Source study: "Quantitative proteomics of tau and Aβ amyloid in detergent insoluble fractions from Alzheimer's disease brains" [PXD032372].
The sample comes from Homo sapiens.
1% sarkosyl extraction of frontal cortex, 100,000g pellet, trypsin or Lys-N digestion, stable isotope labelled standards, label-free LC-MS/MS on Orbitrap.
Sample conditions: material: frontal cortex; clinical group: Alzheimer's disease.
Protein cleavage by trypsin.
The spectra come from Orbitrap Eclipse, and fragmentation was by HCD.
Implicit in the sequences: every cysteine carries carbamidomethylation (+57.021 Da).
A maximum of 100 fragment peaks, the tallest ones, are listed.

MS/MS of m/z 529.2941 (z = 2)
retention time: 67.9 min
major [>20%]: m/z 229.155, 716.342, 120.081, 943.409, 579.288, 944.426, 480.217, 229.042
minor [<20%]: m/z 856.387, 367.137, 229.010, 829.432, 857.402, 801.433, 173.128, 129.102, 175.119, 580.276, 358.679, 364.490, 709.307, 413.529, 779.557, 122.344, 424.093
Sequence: DNHLVHLPL
Assignment confidence: 99%
Modified residues: none
Formula: C48H76N14O13
Calculated monoisotopic mass: 1056.5716 Da
Bonds covered: 5 of 8
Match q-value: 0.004
Protein match: Rho GTPase-activating protein 35 (ARHGAP35, Q9NRY4)
Protein positions: 690-698
Observed mass: 1056.574 Da
Fragment ions: y2+ at 229.155; b3+ at 367.137; b4+ at 480.217; b5+ at 579.288; b6+ at 716.342; b6++ at 358.679; b7+ at 829.432; a7+ at 801.433